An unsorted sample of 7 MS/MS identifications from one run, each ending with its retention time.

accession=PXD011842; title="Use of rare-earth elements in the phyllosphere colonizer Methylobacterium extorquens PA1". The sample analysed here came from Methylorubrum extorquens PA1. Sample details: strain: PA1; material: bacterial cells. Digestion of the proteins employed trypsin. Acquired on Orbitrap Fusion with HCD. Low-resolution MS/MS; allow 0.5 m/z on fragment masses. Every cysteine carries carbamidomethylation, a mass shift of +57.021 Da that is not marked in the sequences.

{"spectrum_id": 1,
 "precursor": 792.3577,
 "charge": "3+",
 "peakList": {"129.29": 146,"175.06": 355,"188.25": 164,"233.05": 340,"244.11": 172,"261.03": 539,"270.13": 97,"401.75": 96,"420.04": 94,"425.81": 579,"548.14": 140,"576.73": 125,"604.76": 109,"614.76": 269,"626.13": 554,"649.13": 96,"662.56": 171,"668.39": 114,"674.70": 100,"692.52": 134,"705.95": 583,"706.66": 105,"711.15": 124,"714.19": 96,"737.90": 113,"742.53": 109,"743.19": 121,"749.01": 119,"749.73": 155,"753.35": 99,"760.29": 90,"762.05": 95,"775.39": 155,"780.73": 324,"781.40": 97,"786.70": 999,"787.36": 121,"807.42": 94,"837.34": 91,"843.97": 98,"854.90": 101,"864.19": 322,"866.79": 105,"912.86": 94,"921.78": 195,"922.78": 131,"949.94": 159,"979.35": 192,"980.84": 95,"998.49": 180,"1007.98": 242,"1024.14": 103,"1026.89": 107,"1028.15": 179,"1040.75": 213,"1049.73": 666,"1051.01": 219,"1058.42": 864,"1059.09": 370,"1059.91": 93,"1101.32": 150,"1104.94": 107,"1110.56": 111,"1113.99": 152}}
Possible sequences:
#1 METGDDLTFDERDSAPYTRR (high)
Annotation:
mz,ion
175.06,y1
233.05,a2
261.03,b2
425.81,y7++
626.13,y10++
649.13,b6
692.52,y5
705.95,b12++ or y18+++
786.70,prec-H2O+++
864.19,y14++
921.78,y15++
979.35,y16++
1058.42,y18++
1101.32,b19++
Eluted at 44.9 min

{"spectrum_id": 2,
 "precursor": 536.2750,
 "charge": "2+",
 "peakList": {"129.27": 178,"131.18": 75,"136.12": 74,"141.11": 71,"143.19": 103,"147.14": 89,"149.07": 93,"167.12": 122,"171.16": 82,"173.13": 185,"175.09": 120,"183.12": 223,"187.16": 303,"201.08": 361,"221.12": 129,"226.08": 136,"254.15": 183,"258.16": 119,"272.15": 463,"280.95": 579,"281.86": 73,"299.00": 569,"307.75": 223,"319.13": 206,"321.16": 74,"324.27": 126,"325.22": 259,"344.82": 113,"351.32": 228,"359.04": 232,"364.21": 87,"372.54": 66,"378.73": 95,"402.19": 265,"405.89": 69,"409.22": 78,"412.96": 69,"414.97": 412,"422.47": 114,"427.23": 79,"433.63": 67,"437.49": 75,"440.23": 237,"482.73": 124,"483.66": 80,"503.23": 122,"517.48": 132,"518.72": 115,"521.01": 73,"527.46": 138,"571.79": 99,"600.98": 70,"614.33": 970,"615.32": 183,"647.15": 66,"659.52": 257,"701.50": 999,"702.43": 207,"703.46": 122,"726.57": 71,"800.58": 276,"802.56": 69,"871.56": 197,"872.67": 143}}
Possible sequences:
#1 EAAVSPDGGIR (high)
Annotation:
mz,ion
173.13,a2
175.09,y1
183.12,b2-H2O
201.08,b2
254.15,b3-H2O
272.15,b3
307.75,y6++
351.32,y7++
402.19,y4
440.23,b5-H2O
517.48,y5
527.46,prec-H2O++
614.33,y6
615.32,y6 M+1
701.50,y7
702.43,y7 M+1
800.58,y8
871.56,y9
Eluted at 27.0 min

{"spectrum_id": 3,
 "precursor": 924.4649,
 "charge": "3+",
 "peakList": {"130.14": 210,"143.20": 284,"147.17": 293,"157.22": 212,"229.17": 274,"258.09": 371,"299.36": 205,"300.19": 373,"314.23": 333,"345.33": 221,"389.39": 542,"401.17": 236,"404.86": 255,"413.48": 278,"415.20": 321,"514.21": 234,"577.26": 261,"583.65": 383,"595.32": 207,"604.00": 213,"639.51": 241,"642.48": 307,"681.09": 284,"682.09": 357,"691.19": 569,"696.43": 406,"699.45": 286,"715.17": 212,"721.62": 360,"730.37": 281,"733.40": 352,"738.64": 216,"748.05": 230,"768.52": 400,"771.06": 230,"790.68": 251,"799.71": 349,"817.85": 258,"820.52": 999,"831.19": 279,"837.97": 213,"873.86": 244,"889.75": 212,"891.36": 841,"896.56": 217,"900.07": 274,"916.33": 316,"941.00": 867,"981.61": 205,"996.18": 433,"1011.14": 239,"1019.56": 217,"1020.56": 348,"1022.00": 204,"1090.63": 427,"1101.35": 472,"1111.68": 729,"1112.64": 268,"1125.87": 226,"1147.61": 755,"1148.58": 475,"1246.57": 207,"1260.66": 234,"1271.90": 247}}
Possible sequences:
#1 VEAITQGSPLDPATMIGAQASSEQLEK (high)
Annotation:
mz,ion
130.14,y1-NH3
147.17,y1
229.17,b2
300.19,b3
389.39,y3
413.48,b4
514.21,b5
642.48,b6
682.09,b14-H2O++
691.19,b14++
696.43,y13++
699.45,b7
733.40,y6
768.52,b8-H2O
820.52,y7
831.19,y16++
891.36,y8
941.00,b19++
1011.14,b21-H2O++
1019.56,y9
1090.63,y10
1111.68,b11
1112.64,b11 M+1
1147.61,y11
1148.58,y11 M+1
1260.66,y12
Eluted at 80.9 min

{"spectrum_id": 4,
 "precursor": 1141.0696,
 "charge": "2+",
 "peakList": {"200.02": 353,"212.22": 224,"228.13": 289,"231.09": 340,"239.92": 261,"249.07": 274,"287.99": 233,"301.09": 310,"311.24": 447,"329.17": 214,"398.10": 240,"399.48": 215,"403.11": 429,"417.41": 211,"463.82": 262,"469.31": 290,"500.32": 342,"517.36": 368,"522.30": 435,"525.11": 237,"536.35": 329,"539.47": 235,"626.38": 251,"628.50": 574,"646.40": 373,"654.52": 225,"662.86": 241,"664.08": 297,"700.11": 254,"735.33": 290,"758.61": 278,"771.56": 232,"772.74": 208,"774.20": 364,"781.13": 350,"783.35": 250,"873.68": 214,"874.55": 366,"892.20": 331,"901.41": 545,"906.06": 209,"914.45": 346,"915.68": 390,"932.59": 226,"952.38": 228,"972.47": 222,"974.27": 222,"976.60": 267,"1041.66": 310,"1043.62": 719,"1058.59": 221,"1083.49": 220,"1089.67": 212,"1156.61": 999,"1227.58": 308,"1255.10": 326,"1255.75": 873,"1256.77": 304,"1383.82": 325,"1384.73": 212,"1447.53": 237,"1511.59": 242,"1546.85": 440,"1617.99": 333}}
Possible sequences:
#1 VFRAPAQMAALVQYAQTADTE (high)
Annotation:
mz,ion
249.07,y2
403.11,b3
522.30,b10++
536.35,y5
628.50,b12++
664.08,y6
735.33,y7
774.20,b14++
873.68,a8 or b16++
901.41,b8
972.47,b9
1043.62,b10
1156.61,b11
1255.75,b12
1256.77,b12 M+1
1383.82,b13
1384.73,b13 M+1
1511.59,y14
1546.85,b14
1617.99,b15
Eluted at 85.7 min

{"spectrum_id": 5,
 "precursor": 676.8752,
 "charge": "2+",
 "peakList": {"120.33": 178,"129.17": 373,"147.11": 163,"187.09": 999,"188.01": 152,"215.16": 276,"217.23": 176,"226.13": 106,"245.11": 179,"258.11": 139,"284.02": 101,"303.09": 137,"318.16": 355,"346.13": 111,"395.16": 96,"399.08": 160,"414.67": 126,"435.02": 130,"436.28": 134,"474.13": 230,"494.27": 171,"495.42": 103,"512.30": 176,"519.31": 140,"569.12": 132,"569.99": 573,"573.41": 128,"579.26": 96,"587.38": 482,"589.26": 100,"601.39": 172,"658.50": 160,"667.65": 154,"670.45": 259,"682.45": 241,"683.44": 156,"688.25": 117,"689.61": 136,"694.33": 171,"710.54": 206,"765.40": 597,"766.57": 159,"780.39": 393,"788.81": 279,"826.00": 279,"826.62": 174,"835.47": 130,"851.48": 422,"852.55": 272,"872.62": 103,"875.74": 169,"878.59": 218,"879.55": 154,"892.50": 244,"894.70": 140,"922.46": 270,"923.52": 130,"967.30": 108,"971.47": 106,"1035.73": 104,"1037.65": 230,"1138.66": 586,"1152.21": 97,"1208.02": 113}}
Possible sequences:
#1 TIDEAIHLLAEK (high)
Annotation:
mz,ion
129.17,y1-H2O
147.11,y1
187.09,a2
215.16,b2
258.11,y2-H2O
512.30,b5-H2O or y9++
569.99,y10++
573.41,y5
710.54,y6
780.39,b7
894.70,y8
1138.66,y10
Eluted at 61.9 min

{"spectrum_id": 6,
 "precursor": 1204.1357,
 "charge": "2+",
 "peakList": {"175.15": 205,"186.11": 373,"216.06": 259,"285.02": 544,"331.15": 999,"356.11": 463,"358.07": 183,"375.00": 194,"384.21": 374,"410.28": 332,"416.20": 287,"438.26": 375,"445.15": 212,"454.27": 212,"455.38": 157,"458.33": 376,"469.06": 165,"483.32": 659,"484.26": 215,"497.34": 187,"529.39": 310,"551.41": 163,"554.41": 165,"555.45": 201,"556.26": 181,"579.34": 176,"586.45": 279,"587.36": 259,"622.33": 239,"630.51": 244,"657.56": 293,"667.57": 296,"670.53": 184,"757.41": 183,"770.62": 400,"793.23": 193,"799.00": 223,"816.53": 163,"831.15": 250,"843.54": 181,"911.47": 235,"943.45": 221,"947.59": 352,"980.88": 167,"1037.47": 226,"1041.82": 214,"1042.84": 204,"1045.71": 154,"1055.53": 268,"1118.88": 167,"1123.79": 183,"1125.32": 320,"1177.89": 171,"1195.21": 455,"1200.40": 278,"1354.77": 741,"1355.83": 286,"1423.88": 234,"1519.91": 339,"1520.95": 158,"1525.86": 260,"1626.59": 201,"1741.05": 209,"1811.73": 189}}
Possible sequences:
#1 GQVVVLAGGTGNPYFTTDTAAVLR (high)
Annotation:
mz,ion
175.15,y1
186.11,b2
285.02,b3
384.21,b4
458.33,y4
483.32,b5
484.26,b5 M+1
529.39,y5
579.34,b6-NH3
630.51,y6
667.57,b7
911.47,a11
947.59,y9
1195.21,prec-H2O++
1354.77,y12
1355.83,y12 M+1
1525.86,y14
Eluted at 82.8 min

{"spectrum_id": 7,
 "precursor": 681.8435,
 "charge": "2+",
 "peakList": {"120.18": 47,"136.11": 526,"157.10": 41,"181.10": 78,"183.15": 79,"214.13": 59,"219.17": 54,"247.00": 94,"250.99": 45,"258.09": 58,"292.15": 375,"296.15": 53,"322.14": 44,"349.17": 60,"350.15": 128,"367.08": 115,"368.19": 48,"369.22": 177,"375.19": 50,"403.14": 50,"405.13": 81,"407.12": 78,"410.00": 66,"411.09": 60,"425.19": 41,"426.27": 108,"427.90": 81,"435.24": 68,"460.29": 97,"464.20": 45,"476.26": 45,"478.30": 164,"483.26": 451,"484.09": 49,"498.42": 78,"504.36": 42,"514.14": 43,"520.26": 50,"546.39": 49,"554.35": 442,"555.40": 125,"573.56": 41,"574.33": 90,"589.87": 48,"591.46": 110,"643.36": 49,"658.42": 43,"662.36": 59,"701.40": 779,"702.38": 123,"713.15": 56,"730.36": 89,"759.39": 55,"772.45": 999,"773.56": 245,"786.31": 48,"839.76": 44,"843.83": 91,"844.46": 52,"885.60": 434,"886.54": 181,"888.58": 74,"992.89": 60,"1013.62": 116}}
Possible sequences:
#1 ADYQLAFAGGPPR (high)
Annotation:
mz,ion
120.18,imm. F
136.11,imm. Y
157.10,y1-H2O
322.14,a3
350.15,b3
369.22,y3
426.27,y4
460.29,b4-H2O
478.30,b4
483.26,y5
484.09,y5 M+1
554.35,y6
555.40,y6 M+1
574.33,b5-NH3
591.46,b5
662.36,b6
701.40,y7
702.38,y7 M+1
772.45,y8
773.56,y8 M+1
885.60,y9
886.54,y9 M+1
1013.62,y10
Eluted at 58.4 min